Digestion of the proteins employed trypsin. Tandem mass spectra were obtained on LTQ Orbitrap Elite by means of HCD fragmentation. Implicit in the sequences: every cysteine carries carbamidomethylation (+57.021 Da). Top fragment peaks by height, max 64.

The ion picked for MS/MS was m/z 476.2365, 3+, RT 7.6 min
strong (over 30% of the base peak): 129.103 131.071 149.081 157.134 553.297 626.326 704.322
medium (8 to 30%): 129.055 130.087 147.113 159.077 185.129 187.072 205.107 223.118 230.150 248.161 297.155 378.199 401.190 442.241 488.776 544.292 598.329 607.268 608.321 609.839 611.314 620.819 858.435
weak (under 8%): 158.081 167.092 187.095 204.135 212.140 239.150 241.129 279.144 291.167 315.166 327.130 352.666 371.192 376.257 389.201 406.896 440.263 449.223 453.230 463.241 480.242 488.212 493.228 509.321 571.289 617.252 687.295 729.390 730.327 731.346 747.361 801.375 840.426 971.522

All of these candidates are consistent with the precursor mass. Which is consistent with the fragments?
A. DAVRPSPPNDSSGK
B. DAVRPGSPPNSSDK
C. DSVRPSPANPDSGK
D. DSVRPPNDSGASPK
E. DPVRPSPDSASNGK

A, that is, DAVRPSPPNDSSGK.

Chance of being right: 0.99
Ion assignments: y1-H2O (129.10); y1-NH3 (130.09); y1 (147.11); a2 (159.08); b2 (187.07); y2 (204.14); y3 (291.17); internal PND (327.13); y7^2 (352.67); y4 (378.20); y8^2 (401.19); internal VRPS (440.26); b4 (442.24); y5 (493.23); y11^2 (571.29); a6 (598.33); y6 (607.27); b6-H2O (608.32); y12^2 (620.82); b6 (626.33); y7-NH3 (687.30); y7 (704.32); y8 (801.38)